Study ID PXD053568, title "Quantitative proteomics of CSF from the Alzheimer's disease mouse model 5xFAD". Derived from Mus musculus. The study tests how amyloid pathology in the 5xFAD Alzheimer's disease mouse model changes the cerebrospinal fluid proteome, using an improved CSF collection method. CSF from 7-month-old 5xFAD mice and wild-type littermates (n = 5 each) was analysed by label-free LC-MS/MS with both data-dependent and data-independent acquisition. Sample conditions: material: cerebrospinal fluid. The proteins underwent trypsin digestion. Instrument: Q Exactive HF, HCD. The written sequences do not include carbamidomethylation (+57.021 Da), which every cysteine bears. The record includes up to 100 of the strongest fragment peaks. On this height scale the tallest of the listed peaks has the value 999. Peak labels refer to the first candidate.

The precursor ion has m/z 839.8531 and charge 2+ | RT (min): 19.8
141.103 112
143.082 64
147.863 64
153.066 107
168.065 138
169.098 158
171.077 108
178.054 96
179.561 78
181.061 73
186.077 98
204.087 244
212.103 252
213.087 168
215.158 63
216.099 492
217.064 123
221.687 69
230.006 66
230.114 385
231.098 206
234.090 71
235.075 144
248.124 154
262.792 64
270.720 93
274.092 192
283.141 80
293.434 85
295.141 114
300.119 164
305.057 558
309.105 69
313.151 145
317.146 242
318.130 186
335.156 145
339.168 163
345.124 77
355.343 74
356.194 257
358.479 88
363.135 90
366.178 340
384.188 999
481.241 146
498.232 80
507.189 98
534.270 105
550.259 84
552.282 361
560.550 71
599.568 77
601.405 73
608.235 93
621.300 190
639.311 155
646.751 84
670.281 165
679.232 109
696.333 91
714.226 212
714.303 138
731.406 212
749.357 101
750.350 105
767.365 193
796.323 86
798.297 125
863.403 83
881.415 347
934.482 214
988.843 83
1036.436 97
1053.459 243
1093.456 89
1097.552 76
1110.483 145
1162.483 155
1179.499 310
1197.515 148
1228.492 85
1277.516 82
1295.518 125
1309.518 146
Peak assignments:
m/z 248.124: y2
m/z 335.156: y3
m/z 798.297: y8
m/z 1295.518: y14
m/z 169.098: b2
m/z 283.141: b3
m/z 384.188: b4
m/z 481.241: b5
m/z 552.282: b6
m/z 639.311: b7
m/z 696.333: b8
m/z 767.365: b9
m/z 881.415: b10
m/z 1053.459: b12
m/z 1110.483: b13
m/z 1197.515: b14
m/z 230.114: y2-H2O
m/z 231.098: y2-NH3
m/z 317.146: y3-H2O
m/z 318.130: y3-NH3
m/z 608.235: y6-H2O
m/z 1277.516: y14-H2O
m/z 366.178: b4-H2O
m/z 534.270: b6-H2O
m/z 621.300: b7-H2O
m/z 749.357: b9-H2O
m/z 750.350: b9-NH3
m/z 863.403: b10-H2O
m/z 1036.436: b12-NH3
m/z 1093.456: b13-NH3
m/z 1179.499: b14-H2O
m/z 141.103: a2
m/z 356.194: a4
m/z 212.103: PN internal
m/z 216.099: NT internal
m/z 217.064: SM[+15.9949]-H2O internal
m/z 235.075: SM[+15.9949] internal
m/z 295.141: PNT-H2O internal
m/z 313.151: PNT internal
m/z 345.124: M[+15.9949]SQ-H2O internal
m/z 363.135: M[+15.9949]SQ internal
m/z 498.232: PASGAN internal
Sequences that fit:
#1 APNTPASGANGDGSM[+15.9949]SQT 99%
Modifications: oxidation on M15
Monoisotopic mass: 1677.6900 Da
Error: +1.0 ppm
Share of listed intensity explained: 61%
Backbone bonds with an ion: 14 of 17
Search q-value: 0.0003
Source protein: Protease 1 (P15636)
Position in protein: 287-304
Precursor neutral mass: 1677.692 Da
Cleavage: one end was not made by the enzyme